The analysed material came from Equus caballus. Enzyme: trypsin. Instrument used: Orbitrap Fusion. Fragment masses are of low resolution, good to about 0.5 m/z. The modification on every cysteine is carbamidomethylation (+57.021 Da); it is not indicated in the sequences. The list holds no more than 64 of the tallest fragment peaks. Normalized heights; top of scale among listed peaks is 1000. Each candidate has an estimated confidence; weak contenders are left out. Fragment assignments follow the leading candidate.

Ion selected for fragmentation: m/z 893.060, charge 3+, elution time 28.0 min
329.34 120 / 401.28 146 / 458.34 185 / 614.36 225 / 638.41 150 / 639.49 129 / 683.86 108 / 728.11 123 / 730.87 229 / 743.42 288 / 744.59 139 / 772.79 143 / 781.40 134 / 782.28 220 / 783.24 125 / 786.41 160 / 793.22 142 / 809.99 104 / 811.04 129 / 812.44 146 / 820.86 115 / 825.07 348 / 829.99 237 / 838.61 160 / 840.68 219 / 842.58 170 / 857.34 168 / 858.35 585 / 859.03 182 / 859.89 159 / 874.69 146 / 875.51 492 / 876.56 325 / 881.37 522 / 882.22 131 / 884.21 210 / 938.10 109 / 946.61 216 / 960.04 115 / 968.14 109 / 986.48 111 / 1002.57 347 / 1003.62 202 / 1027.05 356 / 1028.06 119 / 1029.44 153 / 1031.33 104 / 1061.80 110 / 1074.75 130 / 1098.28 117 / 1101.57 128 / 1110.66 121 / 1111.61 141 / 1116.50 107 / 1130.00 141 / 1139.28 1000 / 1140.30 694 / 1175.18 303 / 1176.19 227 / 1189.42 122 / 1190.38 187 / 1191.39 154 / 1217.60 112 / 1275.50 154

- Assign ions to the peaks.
  y3+ = 329.34, b4+ = 401.28, y4+ = 458.34, y6+ = 614.36, y13++ = 730.87, y7+ = 743.42, y7+ 13C = 744.59, y14++ = 781.40, b7+ = 786.41, y15++ = 825.07, b15++ = 838.61, y8+ = 842.58, y17++ = 946.61, b17++ = 968.14, y9+ = 1002.57, y9+ 13C = 1003.62, b9+ = 1029.44, b20-H2O++ = 1101.57, b20++ = 1110.66, b10+ = 1116.50, y20++ = 1139.28, b21++ = 1175.18, b11+ = 1217.60

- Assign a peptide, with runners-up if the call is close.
  GIETPQCDQSTGQCICVEGVEGPR, very strong

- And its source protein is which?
  Laminin subunit beta-1 (LAMB1, A0A9L0TN67), residues 1201 to 1224.

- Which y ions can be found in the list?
  y3, y4, y6, y7, y8, y9, y13, y14, y15, y17 and y20.